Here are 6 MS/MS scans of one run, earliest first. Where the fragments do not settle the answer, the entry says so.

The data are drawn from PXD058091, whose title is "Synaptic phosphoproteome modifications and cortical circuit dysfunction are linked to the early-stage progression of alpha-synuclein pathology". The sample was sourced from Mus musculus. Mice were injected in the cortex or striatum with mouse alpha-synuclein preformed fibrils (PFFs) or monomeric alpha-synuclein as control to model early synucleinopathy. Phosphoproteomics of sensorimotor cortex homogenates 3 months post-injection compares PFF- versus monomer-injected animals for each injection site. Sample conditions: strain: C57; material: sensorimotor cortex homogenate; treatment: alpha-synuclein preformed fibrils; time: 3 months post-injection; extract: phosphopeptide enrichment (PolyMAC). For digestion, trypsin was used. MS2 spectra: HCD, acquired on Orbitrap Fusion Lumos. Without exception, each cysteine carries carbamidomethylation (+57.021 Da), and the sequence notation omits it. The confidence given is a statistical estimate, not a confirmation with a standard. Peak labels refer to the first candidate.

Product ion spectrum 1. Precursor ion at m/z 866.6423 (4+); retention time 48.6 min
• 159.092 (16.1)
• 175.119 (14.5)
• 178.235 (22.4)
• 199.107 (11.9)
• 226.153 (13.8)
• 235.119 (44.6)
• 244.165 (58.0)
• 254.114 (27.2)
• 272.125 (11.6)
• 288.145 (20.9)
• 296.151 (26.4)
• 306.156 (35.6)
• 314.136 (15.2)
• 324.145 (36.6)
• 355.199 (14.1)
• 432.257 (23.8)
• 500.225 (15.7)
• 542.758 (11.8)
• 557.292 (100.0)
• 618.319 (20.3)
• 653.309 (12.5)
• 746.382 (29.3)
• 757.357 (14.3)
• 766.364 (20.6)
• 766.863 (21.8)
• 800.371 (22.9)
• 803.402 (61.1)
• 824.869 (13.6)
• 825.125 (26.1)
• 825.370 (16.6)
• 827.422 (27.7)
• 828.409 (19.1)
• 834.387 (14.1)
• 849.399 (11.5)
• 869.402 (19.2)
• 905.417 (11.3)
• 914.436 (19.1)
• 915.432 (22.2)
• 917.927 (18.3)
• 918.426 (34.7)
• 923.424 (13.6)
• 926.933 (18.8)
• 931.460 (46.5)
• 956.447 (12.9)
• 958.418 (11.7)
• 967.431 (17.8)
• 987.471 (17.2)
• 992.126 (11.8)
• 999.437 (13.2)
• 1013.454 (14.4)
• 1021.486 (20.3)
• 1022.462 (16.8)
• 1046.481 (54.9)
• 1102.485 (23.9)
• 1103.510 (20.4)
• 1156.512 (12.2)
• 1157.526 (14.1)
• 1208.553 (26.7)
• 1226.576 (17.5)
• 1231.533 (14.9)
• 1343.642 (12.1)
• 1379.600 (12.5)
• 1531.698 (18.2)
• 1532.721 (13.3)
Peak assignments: 175.12 (y1 +R), 432.26 (y4 +GLS), 618.32 (y6 +GE), 746.38 (y8 +GA), 803.40 (y9 +G), 931.46 (y10 +Q), 1046.48 (y11 +D), 653.31 (y13²⁺ +MK), 1531.70 (y15 +PE), 306.16 (b3 +APH), 766.36 (b15²⁺), 914.44 (y10-NH3), 869.40 (y17-H3PO4²⁺), 958.42 (y18-NH3²⁺), 1157.53 (y23-H3PO4²⁺), 1343.64 (y27-H3PO4²⁺), 288.15 (b3-H2O), 757.36 (b15-H2O²⁺), 917.93 (b18-H3PO4²⁺), 1379.60 (b26-NH3²⁺), 254.11 (internal EAA-H2O), 272.13 (internal EAA), 159.09 (imm(W)), 766.86 (b15²⁺ isotope), 915.43 (y10-NH3 isotope), 918.43 (b18-H3PO4²⁺ isotope)
Suggested sequence: APHWTSASLTEAAAHPHS[+79.9663]PEMKDQGGAGEGLSR (confidence 40%); or APHWTS[+79.9663]ASLTEAAAHPHSPEMKDQGGAGEGLSR (confidence 20%); or APHWTSAS[+79.9663]LTEAAAHPHSPEMKDQGGAGEGLSR (confidence 15%); or APHWTSASLT[+79.9663]EAAAHPHSPEMKDQGGAGEGLSR (confidence 5%)
Positional isomers that this scan does not fully resolve.

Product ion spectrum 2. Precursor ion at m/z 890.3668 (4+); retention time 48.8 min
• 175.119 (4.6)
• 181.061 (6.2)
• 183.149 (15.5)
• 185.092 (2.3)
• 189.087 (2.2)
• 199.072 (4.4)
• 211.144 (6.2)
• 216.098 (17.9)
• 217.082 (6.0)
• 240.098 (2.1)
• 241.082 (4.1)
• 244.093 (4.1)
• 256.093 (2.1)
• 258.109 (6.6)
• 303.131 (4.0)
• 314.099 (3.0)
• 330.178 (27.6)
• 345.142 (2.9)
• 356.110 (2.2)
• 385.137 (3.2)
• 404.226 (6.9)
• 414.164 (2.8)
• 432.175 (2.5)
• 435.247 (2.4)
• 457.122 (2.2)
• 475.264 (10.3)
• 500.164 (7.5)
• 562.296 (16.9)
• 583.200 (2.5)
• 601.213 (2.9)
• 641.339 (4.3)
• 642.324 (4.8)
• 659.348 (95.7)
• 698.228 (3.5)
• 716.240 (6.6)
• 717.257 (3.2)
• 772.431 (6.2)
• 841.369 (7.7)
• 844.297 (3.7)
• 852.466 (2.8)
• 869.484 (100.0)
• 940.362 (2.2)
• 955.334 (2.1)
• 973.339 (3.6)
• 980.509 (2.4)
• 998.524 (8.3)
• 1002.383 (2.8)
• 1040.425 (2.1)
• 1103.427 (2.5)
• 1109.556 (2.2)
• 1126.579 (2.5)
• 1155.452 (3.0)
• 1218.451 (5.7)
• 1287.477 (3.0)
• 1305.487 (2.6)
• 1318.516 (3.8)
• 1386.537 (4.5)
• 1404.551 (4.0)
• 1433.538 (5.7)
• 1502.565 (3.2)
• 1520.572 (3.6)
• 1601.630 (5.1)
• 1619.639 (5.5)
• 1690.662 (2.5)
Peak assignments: 175.12 (y1 +R), 404.23 (y4 +GAT), 475.26 (y5 +A), 562.30 (y6 +S), 659.35 (y7 +P), 330.18 (y7²⁺), 772.43 (y8 +L), 869.48 (y9 +P), 435.25 (y9²⁺), 998.52 (y10 +E), 1126.58 (y11 +Q), 216.10 (b2 +SQ), 303.13 (b3 +S), 432.18 (b4 +E), 1040.43 (b9), 1155.45 (b10 +D), 1318.52 (b11 +Y), 1433.54 (b12 +D), 1520.57 (b13 +S), 1619.64 (b14 +V), 1690.66 (b15 +A), 641.34 (y7-H2O), 642.32 (y7-NH3), 852.47 (y9-NH3), 980.51 (y10-H2O), 1109.56 (y11-NH3), 199.07 (b2-NH3), 414.16 (b4-H2O), 1502.57 (b13-H2O), 1601.63 (b14-H2O), 1002.38 (b18-H3PO4²⁺), 183.15 (internal PL-CO), 185.09 (internal PS), 189.09 (internal SE-CO), 211.14 (internal PL), 217.08 (internal SE), 240.10 (internal QE-H2O), 244.09 (internal DQ), 258.11 (internal QE), 345.14 (internal QSE)
Suggested sequence: SQSELDDQHDYDSVAS[+79.9663]DEDTDQEPLPSAGATR (confidence 80%); or SQSELDDQHDYDSVASDEDT[+79.9663]DQEPLPSAGATR (confidence 15%)
Positional isomers that this scan does not fully resolve.

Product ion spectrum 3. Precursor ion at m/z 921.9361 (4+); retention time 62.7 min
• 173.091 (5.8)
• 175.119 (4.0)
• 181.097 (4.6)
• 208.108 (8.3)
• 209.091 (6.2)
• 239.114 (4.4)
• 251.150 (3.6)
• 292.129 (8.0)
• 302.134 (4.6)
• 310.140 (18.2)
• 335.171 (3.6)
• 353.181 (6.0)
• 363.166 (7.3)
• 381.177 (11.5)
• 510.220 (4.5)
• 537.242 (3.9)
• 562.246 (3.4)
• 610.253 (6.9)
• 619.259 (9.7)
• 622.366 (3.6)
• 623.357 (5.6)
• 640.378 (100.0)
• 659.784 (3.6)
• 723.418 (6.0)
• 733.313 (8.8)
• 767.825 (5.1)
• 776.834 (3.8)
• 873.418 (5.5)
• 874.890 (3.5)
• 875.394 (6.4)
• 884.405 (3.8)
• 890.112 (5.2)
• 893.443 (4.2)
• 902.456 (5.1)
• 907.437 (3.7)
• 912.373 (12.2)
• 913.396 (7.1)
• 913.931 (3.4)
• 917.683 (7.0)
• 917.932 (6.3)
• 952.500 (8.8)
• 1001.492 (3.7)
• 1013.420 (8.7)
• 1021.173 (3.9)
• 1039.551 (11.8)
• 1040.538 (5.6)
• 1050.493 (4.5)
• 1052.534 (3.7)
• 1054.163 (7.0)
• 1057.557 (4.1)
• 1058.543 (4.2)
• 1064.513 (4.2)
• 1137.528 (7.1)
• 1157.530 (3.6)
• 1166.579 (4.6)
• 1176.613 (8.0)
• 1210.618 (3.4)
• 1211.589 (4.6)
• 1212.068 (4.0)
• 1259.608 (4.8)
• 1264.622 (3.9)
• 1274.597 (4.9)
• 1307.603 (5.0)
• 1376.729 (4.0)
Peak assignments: 175.12 (y1 +R), 640.38 (y6), 1050.49 (y10), 1137.53 (y11 +S), 1274.60 (y12 +H), 1001.49 (y19²⁺), 622.37 (y6-H2O), 623.36 (y6-NH3), 723.42 (y7-H3PO4), 875.39 (y8-NH3), 1039.55 (y11-H3PO4), 1176.61 (y12-H3PO4), 1376.73 (y14-H3PO4), 952.50 (y19-H3PO4²⁺), 208.11 (b2-H2O), 209.09 (b2-NH3), 310.14 (b3-NH3), 381.18 (b4-NH3), 510.22 (b5-NH3), 912.37 (b10-H2O), 1013.42 (b11-H2O), 619.26 (b13-H2O²⁺), 733.31 (b15-H2O²⁺), 776.83 (b16-H2O²⁺), 917.68 (precursor-NH3⁴⁺), 173.09 (internal TA), 239.11 (internal TH), 251.15 (internal LH), 302.13 (internal TAE), 917.93 (precursor-NH3⁴⁺ isotope)
Suggested sequence: QPTAEGSGSDTHSVESLTAQNLSLHSGTAT[+79.9663]PPLTGR (confidence 50%); or QPTAEGSGSDTHSVESLTAQNLSLHSGT[+79.9663]ATPPLTGR (confidence 5%)
Positional isomers that this scan does not fully resolve.

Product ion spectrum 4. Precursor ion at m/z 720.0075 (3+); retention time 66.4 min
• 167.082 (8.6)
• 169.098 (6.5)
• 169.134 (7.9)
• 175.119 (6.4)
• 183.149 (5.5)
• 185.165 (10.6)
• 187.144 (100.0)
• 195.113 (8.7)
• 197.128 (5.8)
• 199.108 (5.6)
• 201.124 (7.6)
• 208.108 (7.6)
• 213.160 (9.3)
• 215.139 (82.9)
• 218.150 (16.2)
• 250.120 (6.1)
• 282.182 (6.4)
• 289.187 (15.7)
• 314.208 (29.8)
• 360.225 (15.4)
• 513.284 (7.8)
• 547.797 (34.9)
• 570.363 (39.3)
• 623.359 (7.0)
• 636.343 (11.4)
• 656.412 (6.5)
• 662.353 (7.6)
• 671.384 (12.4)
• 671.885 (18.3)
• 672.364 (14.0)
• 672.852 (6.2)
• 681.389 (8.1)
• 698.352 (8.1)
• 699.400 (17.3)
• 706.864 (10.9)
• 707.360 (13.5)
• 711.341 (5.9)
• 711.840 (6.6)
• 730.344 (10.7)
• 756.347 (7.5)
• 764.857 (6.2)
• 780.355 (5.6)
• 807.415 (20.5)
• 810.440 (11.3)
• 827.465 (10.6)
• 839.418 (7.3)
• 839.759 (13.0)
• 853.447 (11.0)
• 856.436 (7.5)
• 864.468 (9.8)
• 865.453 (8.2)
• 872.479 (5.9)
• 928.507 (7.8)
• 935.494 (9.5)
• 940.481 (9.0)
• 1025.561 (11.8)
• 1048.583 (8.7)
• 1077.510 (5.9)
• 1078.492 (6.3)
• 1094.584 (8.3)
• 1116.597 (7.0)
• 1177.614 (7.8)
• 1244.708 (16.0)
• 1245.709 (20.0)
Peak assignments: 218.15 (y2 +AK), 289.19 (y3 +A), 360.23 (y4 +A), 570.36 (y6 +PL), 699.40 (y7 +E), 827.47 (y8 +Q), 928.51 (y9 +T), 1025.56 (y10 +P), 513.28 (y10²⁺), 215.14 (b2 +TL), 314.21 (b3 +V), 201.12 (y2-NH3), 681.39 (y7-H2O), 810.44 (y8-NH3), 1094.58 (y11-H3PO4), 547.80 (y11-H3PO4²⁺), 730.34 (y14-H3PO4²⁺), 197.13 (b2-H2O), 187.14 (a2), 185.17 (internal LV-CO), 199.11 (internal PT), 213.16 (internal LV), 282.18 (internal PLA)
Suggested sequence: TLVLSSS[+79.9663]PTS[+79.9663]PTQEPLAAAK (confidence 85%)
Order not fixed by the main ion series: T1-L2, L4-S10, P15-L16, A19-K20

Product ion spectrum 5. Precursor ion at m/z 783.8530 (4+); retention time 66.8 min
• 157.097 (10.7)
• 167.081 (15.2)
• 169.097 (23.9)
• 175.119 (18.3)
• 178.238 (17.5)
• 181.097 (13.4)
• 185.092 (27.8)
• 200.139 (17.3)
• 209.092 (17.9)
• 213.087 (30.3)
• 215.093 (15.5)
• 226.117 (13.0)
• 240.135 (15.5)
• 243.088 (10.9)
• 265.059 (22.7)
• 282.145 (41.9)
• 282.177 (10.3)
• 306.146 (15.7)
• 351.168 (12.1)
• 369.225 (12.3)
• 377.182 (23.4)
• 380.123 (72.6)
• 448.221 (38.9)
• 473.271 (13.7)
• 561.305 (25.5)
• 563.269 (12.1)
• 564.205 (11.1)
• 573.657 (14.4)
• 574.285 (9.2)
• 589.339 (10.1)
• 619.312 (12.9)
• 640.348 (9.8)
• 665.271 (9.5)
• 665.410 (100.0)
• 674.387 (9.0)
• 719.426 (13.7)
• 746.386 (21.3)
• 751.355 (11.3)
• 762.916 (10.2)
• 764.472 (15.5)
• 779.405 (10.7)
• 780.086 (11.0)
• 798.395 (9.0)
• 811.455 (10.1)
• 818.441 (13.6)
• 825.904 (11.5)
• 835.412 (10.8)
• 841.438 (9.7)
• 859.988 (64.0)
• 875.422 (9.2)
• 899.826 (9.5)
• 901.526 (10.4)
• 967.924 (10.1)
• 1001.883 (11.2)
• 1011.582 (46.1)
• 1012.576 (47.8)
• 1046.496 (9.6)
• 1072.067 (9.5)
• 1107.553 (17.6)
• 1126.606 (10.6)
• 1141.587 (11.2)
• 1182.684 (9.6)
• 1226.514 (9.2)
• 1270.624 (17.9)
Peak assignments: 380.12 (y3 +PS[+79.9663]P), 564.21 (y5 +PS), 619.31 (b5), 185.09 (y2-H3PO4), 265.06 (y2-H2O), 282.15 (y3-H3PO4), 835.41 (b7-H2O), 200.14 (a2)
Suggested sequence: QVVEYYASQGIS[+79.9663]PGAPRPSTPAMTPSPS[+79.9663]P (confidence 25%); or QVVEYYASQGISPGAPRPSTPAMT[+79.9663]PSPS[+79.9663]P (confidence 10%); or QVVEYYASQGISPGAPRPST[+79.9663]PAMTPSPS[+79.9663]P (confidence 10%)
Positional isomers that this scan does not fully resolve.

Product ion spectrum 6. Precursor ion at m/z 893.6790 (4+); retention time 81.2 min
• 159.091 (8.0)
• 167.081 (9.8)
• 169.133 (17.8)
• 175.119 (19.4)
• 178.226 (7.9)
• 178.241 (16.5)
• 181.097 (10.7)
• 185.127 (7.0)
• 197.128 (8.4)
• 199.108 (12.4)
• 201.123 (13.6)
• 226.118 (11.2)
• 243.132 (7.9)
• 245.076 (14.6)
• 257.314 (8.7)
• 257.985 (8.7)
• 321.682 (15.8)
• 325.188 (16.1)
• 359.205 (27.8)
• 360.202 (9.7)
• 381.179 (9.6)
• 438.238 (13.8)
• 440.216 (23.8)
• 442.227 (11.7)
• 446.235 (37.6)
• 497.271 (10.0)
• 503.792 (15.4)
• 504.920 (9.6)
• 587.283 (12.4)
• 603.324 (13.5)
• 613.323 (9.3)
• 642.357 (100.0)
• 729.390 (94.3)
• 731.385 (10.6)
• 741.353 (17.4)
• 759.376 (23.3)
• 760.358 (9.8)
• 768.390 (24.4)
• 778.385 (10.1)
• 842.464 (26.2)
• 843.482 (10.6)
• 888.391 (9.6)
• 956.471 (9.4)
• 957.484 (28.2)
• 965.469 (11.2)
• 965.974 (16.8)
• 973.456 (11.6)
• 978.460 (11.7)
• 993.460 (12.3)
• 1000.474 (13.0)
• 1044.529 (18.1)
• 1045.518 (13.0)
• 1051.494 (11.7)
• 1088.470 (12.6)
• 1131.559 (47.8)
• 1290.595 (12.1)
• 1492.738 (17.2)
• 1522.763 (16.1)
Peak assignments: 175.12 (y1 +R), 359.21 (y3 +PS), 446.24 (y4 +S), 642.36 (y6 +PV), 321.68 (y6²⁺), 729.39 (y7 +S), 842.46 (y8 +I), 957.48 (y9 +D), 1044.53 (y10 +S), 1131.56 (y11 +S), 1492.74 (y14 +PTY), 442.23 (b5), 965.47 (y19-H3PO4²⁺), 587.28 (b6-H2O), 759.38 (b8-H2O), 169.13 (internal PV-CO), 181.10 (internal PT-H2O), 197.13 (internal PV), 199.11 (internal PT), 201.12 (internal SL), 226.12 (internal QP), 325.19 (internal PVQ), 440.22 (internal PVQD), 965.97 (y19-H3PO4²⁺ isotope)
Suggested sequence: SSPGLYTAPVQDSLQPTAVS[+79.9663]PTYSSDISPVSPSR (confidence 55%); or SSPGLYTAPVQDS[+79.9663]LQPTAVSPTYSSDISPVSPSR (confidence 15%); or SSPGLYTAPVQDSLQPT[+79.9663]AVSPTYSSDISPVSPSR (confidence 10%)
Positional isomers that this scan does not fully resolve.